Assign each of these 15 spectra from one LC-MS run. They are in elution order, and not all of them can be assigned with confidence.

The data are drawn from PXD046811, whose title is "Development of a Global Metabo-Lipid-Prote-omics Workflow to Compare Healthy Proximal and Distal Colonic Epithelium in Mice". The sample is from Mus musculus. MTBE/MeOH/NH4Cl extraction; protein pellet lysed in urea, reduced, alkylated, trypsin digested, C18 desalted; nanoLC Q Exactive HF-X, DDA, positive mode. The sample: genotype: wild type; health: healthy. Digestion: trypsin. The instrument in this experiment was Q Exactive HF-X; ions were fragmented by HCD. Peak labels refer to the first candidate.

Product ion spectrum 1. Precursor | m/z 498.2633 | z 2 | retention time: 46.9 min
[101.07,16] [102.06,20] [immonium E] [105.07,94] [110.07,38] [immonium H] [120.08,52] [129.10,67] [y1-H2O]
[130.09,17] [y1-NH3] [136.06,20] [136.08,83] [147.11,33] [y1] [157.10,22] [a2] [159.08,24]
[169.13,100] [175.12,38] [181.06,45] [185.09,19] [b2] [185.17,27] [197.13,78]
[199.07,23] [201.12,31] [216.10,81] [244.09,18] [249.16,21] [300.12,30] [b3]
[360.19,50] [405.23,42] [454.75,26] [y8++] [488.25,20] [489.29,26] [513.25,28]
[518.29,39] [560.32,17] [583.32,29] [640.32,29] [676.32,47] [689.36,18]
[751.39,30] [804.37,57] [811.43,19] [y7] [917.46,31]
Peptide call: SPDIVAEHK 85%
Precursor mass error: +3.7 ppm | Matched intensity: 19% | Bond coverage: 4 of 8 | From protein: NAD(P)H dehydrogenase [quinone] 1 (Nqo1, Q64669) | Precursor neutral mass: 994.512 Da | Cleavage: one end was not made by the enzyme

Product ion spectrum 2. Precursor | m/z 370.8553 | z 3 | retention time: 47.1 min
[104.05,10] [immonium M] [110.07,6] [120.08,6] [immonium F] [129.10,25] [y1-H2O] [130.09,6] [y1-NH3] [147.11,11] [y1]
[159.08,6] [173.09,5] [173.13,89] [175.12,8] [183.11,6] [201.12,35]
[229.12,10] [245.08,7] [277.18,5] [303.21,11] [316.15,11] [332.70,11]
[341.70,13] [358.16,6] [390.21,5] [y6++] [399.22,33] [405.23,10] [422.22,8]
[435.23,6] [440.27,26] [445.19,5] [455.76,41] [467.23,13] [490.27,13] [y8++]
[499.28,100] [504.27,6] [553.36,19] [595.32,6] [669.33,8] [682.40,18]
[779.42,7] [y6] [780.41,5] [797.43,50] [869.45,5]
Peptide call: MAEIEKFDK 45%; else PC(+57.02)ARDAHRK 10%
More than one peptide fits the precursor and some of the fragments.
Precursor neutral mass: 1109.544 Da

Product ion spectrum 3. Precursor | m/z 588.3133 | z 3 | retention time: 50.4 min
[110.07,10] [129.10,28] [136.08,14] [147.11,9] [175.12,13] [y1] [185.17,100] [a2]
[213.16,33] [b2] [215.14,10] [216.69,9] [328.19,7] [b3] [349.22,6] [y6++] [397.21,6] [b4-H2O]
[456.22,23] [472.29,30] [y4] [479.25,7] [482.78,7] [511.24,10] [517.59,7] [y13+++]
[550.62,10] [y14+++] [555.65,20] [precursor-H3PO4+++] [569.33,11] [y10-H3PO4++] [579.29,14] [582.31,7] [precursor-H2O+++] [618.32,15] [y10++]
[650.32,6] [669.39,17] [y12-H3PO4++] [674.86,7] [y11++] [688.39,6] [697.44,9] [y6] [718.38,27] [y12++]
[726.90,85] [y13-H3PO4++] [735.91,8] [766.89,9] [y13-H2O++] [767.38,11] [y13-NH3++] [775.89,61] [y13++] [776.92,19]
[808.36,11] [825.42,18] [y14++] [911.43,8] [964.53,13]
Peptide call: LVDSLSQRS(+79.97)PKPSLR 80%; else LVDSLS(+79.97)QRSPKPSLR 15%
These differ only in where the modification sits.
From protein: Septin-9 (Septin9, Q80UG5) | Precursor neutral mass: 1761.918 Da

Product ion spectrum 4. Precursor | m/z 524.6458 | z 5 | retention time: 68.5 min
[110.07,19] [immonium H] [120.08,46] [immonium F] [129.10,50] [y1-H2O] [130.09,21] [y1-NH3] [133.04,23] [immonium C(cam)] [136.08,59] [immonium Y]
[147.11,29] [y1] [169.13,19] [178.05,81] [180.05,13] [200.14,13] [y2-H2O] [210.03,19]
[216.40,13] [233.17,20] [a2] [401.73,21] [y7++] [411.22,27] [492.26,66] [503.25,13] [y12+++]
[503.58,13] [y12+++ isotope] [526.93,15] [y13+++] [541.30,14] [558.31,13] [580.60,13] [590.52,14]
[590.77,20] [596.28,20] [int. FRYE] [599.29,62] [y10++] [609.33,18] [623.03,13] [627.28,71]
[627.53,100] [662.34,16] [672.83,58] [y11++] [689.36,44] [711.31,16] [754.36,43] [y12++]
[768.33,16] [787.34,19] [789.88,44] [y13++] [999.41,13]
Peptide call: IFRYEN(+0.98)GC(+57.02)AYFHEEEREGLAK 40%
Precursor neutral mass: 2618.193 Da

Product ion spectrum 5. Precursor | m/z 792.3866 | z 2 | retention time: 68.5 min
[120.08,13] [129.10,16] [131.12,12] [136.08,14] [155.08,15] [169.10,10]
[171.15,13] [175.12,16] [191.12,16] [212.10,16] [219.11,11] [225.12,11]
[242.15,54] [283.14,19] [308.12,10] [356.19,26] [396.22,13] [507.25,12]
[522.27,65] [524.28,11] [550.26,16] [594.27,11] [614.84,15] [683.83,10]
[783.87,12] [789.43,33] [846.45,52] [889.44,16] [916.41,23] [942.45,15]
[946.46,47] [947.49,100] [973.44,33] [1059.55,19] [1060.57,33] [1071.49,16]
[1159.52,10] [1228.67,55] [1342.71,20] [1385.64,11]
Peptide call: none found
Precursor neutral mass: 1582.759 Da

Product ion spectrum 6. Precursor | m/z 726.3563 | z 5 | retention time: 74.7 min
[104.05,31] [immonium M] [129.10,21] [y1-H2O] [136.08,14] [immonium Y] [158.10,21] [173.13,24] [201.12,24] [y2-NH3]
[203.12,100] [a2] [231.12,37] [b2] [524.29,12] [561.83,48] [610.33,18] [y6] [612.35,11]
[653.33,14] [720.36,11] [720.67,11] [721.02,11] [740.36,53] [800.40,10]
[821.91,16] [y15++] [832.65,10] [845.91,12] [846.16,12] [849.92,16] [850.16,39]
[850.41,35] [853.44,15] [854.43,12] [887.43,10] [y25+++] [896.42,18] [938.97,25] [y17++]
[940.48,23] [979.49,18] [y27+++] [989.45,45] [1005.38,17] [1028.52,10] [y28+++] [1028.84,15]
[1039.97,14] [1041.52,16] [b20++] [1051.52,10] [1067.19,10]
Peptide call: MVAGANFYIVGRDPAGMPHPETGKDLYEPTHGAK isolated at M+1 55%; else MVAGAN(+0.98)FYIVGRDPAGMPHPETGKDLYEPTHGAK 5%
The extra dalton could be deamidation or an isotope peak.
Precursor neutral mass: 3626.745 Da (M+1 peak)

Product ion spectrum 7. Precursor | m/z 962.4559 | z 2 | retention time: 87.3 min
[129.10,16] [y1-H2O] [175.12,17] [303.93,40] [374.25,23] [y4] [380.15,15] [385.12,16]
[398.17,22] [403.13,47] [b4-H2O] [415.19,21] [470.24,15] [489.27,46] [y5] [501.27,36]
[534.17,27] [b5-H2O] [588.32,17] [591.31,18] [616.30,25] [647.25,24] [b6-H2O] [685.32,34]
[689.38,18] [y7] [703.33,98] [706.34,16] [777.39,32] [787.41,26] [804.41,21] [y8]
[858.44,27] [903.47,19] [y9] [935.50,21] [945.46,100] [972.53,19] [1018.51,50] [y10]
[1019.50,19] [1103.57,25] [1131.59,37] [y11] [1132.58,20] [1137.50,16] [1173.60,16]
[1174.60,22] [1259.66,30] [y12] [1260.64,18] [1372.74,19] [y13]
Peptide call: EGSM(+15.99)MLQIDVDTVN(+0.98)GGLK 95%
Precursor mass error: +0.4 ppm | Matched intensity: 34% | Bond coverage: 9 of 17 | From protein: Methanethiol oxidase (Selenbp1, P17563) | Precursor neutral mass: 1922.897 Da

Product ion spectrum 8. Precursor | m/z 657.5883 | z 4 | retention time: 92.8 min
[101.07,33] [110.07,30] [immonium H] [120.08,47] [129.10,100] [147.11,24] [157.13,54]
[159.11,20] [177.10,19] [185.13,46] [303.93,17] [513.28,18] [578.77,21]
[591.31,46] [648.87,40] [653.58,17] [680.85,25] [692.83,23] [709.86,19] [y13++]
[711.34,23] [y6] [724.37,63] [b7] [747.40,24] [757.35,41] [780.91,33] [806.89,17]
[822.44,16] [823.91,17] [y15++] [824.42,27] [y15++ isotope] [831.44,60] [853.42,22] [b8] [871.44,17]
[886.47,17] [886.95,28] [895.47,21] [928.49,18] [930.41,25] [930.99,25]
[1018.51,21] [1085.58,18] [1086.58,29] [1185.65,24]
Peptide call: NRPGN(+0.98)ALEKEVESIGAHLNAYSTR 45%; else N(+0.98)RPGNALEKEVESIGAHLNAYSTR 40%
These differ only in where the modification sits.
From protein: Cytochrome b-c1 complex subunit 1, mitochondrial (Uqcrc1, Q9CZ13) | Precursor neutral mass: 2626.324 Da

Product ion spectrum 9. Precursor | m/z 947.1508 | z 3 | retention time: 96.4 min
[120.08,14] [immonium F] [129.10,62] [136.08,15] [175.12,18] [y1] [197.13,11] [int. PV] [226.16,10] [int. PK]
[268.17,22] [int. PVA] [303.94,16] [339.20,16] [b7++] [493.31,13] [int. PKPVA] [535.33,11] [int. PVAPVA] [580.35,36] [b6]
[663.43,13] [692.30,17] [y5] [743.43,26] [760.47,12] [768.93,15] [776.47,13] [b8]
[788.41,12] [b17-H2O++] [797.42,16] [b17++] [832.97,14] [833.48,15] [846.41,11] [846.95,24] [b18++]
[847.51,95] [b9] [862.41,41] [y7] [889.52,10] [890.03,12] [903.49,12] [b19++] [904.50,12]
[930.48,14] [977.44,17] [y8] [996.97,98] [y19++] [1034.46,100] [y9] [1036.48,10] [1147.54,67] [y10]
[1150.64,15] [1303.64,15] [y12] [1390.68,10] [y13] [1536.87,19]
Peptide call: SPKPVAPVAPPFSSSSGVLGN(+0.98)GLC(+57.02)ELDR 90%
Precursor mass error: +2.9 ppm | Matched intensity: 70% | Bond coverage: 13 of 27 | From protein: Transforming growth factor beta-1-induced transcript 1 protein (Tgfb1i1, Q62219) | Precursor neutral mass: 2838.431 Da

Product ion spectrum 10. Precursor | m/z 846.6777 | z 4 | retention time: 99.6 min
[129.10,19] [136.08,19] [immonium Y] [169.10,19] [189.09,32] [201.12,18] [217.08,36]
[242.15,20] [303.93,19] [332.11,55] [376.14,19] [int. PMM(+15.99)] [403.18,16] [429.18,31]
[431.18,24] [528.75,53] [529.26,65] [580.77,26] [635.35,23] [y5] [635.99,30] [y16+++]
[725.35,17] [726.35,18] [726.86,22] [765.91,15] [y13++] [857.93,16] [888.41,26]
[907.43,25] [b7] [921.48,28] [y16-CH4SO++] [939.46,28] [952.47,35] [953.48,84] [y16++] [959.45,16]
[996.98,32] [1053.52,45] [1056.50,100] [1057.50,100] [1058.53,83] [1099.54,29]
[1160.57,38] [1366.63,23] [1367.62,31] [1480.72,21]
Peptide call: NDKSYWLSTTAPLPMM(+15.99)PVAEEEIKPYISR isolated at M+1 25%; else NDKSYWLSTTAPLPM(+15.99)MPVAEEEIKPYISR isolated at M+1 25%; else NDKSYWLSTTAPLP(+15.99)MMPVAEEEIKPYISR isolated at M+1 10%
These differ only in where the modification sits.
Precursor neutral mass: 3382.682 Da (M+1 peak)

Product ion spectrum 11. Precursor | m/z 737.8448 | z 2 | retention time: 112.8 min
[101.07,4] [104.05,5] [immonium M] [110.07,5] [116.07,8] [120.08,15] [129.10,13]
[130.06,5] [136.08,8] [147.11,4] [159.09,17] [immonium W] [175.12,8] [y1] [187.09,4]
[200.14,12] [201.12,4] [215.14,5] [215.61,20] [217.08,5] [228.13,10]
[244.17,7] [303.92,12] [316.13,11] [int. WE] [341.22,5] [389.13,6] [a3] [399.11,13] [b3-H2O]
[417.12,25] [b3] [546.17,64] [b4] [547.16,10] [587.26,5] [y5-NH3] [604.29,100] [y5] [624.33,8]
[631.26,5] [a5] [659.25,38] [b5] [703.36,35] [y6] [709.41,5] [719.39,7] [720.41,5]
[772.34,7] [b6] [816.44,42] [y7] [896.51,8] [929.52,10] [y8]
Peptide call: C(+39.99)SWEILVPSMNR 70%
Precursor neutral mass: 1473.675 Da

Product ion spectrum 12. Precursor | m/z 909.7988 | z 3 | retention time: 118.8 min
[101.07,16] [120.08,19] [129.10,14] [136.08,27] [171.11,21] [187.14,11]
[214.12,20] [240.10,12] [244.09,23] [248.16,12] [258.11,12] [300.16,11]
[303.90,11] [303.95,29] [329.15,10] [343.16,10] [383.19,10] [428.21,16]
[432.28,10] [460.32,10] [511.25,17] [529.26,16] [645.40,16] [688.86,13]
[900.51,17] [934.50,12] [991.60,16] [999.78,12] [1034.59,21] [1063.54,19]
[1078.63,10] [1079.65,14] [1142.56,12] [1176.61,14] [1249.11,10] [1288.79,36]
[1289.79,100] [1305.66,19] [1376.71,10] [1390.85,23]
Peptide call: unidentified
Precursor neutral mass: 2726.375 Da

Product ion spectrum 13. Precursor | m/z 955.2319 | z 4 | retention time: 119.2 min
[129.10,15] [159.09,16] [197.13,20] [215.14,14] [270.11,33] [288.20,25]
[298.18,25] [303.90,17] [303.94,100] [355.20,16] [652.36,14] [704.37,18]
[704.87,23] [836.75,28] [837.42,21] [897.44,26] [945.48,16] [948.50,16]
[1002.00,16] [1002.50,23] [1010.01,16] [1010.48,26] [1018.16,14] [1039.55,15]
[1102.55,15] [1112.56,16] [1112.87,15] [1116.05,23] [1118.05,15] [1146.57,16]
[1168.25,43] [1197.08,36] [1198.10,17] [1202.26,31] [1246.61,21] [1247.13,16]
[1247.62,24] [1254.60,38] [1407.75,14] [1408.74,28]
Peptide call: not identified
Precursor neutral mass: 3816.898 Da

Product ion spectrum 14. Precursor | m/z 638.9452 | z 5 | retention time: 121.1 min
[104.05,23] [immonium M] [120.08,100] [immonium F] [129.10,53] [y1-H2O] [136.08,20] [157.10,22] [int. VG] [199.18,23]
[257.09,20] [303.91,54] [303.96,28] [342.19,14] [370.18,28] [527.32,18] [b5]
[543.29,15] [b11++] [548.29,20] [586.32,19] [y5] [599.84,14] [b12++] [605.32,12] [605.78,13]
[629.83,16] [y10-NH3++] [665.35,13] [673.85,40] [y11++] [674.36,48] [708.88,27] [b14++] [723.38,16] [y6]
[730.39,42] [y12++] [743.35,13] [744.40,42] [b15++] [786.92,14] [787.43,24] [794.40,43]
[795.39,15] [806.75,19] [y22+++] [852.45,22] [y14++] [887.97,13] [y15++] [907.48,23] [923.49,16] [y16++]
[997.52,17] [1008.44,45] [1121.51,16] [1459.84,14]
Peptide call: KVEAVFVGT(-18.01)GDLFAAMLLAWTHKHPDNLK 20%; else KVEAVFVGTGD(-18.01)LFAAMLLAWTHKHPDNLK 15%
These differ only in where the modification sits.
Precursor neutral mass: 3189.690 Da

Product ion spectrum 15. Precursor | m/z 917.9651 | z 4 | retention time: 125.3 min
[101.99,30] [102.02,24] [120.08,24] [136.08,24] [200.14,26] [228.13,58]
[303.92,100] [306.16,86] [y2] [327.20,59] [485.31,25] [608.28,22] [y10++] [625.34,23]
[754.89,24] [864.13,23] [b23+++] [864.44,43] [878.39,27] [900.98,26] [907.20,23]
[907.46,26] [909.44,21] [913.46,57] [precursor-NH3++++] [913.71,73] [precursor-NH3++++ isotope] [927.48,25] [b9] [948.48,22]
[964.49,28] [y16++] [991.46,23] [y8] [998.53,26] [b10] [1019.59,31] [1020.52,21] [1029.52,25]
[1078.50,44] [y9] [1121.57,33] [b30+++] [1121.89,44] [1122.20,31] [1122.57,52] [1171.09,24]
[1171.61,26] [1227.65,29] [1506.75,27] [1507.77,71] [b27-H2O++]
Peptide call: VEALRDAATAVEQEKEILLEMIHSIQNSQDMR isolated at M+1 45%; else VEALRDAATAVEQ(+0.98)EKEILLEMIHSIQNSQDMR 40%
The extra dalton could be deamidation or an isotope peak.
From protein: BAG family molecular chaperone regulator 2 (Bag2, Q91YN9) | Precursor neutral mass: 3667.831 Da (M+1 peak)